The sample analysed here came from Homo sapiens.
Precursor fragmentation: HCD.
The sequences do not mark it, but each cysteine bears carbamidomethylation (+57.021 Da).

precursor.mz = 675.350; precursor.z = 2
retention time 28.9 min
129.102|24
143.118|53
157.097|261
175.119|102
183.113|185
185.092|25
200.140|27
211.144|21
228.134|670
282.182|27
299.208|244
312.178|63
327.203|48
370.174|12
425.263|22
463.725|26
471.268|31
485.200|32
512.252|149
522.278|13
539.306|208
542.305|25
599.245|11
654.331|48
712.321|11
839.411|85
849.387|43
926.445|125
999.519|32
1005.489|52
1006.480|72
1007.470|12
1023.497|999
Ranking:
#1 VGAVPSGQDNIHR, probability 99%
Formula: C56H92N20O19; Bonds covered: 10 of 12; Species: Homo sapiens; Neutral mass: 1348.685 Da; Stretches of unproven order: V1-G2, G7-Q8
Peak assignments: 175.119 (y1) | 312.178 (y2) | 425.263 (y3) | 539.306 (y4) | 654.331 (y5) | 839.411 (y7) | 926.445 (y8) | 463.725 (y8²⁺) | 1023.497 (y9) | 512.252 (y9²⁺) | 157.097 (b2) | 228.134 (b3) | 327.203 (b4) | 522.278 (y4-NH3) | 1005.489 (y9-H2O) | 1006.480 (y9-NH3) | 129.102 (a2) | 200.140 (a3) | 299.208 (a4) | 185.092 (internal PS) | 370.174 (internal PSGQ) | 485.200 (internal PSGQD) | 599.245 (internal PSGQDN)